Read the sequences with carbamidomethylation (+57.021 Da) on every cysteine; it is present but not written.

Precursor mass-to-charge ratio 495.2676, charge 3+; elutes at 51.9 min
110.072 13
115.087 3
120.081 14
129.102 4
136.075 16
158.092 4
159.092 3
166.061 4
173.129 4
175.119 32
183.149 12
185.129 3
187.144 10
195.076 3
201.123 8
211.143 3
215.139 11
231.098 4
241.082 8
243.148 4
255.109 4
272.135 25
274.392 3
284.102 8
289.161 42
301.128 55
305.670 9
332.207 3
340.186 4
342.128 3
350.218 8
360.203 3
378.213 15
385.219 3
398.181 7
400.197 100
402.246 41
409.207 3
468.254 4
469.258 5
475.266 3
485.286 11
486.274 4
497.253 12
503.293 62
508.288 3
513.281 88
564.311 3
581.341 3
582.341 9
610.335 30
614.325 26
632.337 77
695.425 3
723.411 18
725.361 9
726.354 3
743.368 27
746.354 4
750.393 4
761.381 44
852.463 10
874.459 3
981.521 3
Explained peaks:
y1 +R: 175.119
y2 +N: 289.161
y3 +L: 402.246
y4 +T: 503.293
y5 +E: 632.337
y6 +E: 761.381
y7 +L: 874.459
b2 +YH: 301.128
b3 +V: 400.197
b4 +L: 513.281
b5 +P: 610.335
b5(2+): 305.670
b6 +L: 723.411
b7 +E: 852.463
y1-17: 158.092
y2-17: 272.135
y3-17: 385.219
y4-18: 485.286
y4-18(2+): 243.148
y5-18: 614.325
y6-18: 743.368
a5: 582.341
a6: 695.425
int(LP-28): 183.149
int(TL-28): 187.144
int(LP): 211.143
int(TL): 215.139
int(ET): 231.098
int(PLE): 340.186
int(HVL): 350.218
imm H: 110.072
imm Y: 136.075
Peptide call: YHVLPLEETLNR
Conf.: 99%
Mods: none; Calculated mass: 1482.7831 Da; Error: -1.4 ppm; Share of listed intensity explained: 83%

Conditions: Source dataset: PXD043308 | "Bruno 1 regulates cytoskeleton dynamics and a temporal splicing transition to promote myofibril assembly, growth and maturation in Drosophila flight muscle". The sample is from Drosophila melanogaster. Experimental condition: material: flight muscle. Protease used: trypsin. The peptide ions were fragmented by HCD; the mass spectrometer was Q Exactive HF.